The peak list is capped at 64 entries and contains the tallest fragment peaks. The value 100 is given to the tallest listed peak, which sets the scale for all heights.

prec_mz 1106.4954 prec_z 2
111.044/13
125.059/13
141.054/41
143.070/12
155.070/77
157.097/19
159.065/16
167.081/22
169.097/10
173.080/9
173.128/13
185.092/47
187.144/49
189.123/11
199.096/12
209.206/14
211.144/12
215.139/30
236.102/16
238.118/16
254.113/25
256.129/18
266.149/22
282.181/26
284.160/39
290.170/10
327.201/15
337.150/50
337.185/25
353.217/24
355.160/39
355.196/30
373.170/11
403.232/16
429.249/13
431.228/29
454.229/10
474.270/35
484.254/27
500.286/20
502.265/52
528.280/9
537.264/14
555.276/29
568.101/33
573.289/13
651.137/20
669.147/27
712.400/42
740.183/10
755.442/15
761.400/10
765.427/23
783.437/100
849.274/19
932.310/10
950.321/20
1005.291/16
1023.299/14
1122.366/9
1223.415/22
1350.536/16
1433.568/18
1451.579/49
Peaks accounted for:
189.123 y2 +LG
290.170 y3 +T
761.400 y8
169.097 b2 +AP
256.129 b3 +S
355.196 b4 +V
502.265 b5 +F
712.400 b7 +PL
783.437 b8 +A
1350.536 b13
1451.579 b14 +T
238.118 b3-18
337.185 b4-18
484.254 b5-18
765.427 b8-18
1433.568 b14-18
327.201 a4
474.270 a5
755.442 a8
266.149 internal PSV-18
282.181 internal PLA
284.160 internal PSV
373.170 internal TPSS
429.249 internal FPLA
431.228 internal PSVF
528.280 internal PSVFP
568.101 internal PC[+45.9877]C[+45.9877]GD
573.289 internal PSSTVT
669.147 internal PC[+45.9877]C[+45.9877]GDT
Peptide: APSVFPLAPC[+45.9877]C[+45.9877]GDTPSSTVTLG [strong]
Modified residues: methylthio (MMTS) blocking on C10 and methylthio (MMTS) blocking on C11; Explained intensity: 49%; Cleavages seen: 10 of 21; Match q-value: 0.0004; Peptide ends: one end was not made by the enzyme; Order not fixed by the main ion series: A1-P2, P6-L7, P9-D13, P15-V19, L21-G22

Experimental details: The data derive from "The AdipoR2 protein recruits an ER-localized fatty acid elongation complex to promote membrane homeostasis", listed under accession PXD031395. Organisms in this study: Caenorhabditis elegans and Homo sapiens. Protein cleavage by trypsin. Note that fragmentation was by HCD.